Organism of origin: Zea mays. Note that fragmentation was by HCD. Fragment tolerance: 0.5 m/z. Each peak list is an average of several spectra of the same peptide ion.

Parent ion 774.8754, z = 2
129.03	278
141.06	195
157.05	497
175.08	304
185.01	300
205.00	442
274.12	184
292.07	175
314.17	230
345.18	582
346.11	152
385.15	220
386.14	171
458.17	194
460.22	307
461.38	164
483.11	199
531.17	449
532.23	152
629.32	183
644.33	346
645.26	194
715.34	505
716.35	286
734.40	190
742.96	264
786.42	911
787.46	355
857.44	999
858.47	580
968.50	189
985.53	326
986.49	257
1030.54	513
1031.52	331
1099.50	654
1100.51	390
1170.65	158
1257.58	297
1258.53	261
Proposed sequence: M[+15.9949]GSSANQAAALADAVR
Estimated confidence: near certain, 99%
Other candidates: -
PTMs: oxidation on M1
Formula: C61H105N21O24S
Calculated monoisotopic mass: 1547.7362 Da
Intensity explained: 71%
Order not shown by the fragments: M1-G2
Fragment assignments: y1-H2O = 157.05, y1 = 175.08, b2 = 205.00, y2 = 274.12, b3 = 292.07, y3 = 345.18, y4 = 460.22, y5 = 531.17, y5+i = 532.23, y13²⁺ = 629.32, y6 = 644.33, y7 = 715.34, y7+i = 716.35, y8 = 786.42, y8+i = 787.46, y9 = 857.44, y9+i = 858.47, y10-NH3 = 968.50, y10 = 985.53, y10+i = 986.49, y11 = 1099.50, y11+i = 1100.51, y12 = 1170.65, y13 = 1257.58